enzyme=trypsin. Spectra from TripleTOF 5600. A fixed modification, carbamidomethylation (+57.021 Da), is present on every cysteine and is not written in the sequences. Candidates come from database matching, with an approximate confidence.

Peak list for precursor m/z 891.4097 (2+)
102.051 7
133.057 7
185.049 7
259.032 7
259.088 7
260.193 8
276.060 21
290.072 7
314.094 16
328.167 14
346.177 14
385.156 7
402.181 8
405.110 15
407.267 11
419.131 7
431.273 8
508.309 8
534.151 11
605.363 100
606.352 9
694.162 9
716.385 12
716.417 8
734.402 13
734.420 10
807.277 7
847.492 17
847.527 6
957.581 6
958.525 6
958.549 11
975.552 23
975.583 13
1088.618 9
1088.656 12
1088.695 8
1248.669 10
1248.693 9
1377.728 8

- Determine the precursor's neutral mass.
  Evaluating 2 × (m/z − 1.00728) gives 1780.805 Da.

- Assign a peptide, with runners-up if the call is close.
  DCEECIQLEPTFIK (99%)

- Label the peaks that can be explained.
  260.19 y2
276.06 b2
328.17 int(PTF-H2O)
346.18 int(PTF)
402.18 int(CIQ)
405.11 b3
407.27 y3
508.31 y4
534.15 b4
605.36 y5
716.39 y6-H2O
734.40 y6
807.28 b6
847.49 y7
958.53 y8-NH3
975.55 y8
1088.62 y9
1248.67 y10
1377.73 y11

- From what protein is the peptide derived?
  Stress-induced-phosphoprotein 1 (STIP1, P31948), residues 416 to 429.

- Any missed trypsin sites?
  No missed sites.

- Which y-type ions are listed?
  y2, y3, y4, y5, y6, y7, y8, y9, y10 and y11.

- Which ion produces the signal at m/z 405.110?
  The ion observed at m/z 405.110 is b3. It represents the first 3 residues (DCE), charge 1+.